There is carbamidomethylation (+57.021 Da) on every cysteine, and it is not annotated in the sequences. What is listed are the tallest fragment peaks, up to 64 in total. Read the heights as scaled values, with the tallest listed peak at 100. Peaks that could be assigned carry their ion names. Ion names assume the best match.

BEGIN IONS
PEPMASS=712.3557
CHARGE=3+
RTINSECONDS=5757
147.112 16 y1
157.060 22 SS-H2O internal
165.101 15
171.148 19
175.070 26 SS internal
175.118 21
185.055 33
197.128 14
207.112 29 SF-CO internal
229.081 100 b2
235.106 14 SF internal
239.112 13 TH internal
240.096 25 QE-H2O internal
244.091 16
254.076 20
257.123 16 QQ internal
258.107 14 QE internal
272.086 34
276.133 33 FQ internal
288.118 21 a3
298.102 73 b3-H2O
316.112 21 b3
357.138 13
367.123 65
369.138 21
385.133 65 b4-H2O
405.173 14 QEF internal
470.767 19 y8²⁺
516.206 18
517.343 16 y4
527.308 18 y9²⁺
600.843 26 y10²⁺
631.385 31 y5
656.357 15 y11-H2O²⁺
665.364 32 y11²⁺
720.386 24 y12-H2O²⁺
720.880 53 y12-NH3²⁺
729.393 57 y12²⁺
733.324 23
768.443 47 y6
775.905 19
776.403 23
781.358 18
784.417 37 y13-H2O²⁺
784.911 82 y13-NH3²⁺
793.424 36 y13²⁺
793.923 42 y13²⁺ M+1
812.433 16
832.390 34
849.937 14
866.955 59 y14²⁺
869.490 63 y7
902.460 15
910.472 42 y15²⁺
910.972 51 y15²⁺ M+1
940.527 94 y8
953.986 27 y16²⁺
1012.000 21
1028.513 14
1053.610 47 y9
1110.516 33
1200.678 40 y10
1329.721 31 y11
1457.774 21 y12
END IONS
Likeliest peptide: [Acetyl]-ADSSFQQEFLATHNTLRK (high, 99%)
Mods: acetylation on the N-terminus | Intensity explained: 74% | Bond coverage: 14 of 17 | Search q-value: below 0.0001 | Organism: Sparus aurata | Precursor neutral mass: 2134.045 Da

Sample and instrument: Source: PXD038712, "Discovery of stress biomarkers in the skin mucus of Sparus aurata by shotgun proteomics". Sample from Sparus aurata. The sample: material: skin mucus; treatment: hypoxia. Enzymatic digestion was performed using trypsin. The instrument used was Q Exactive.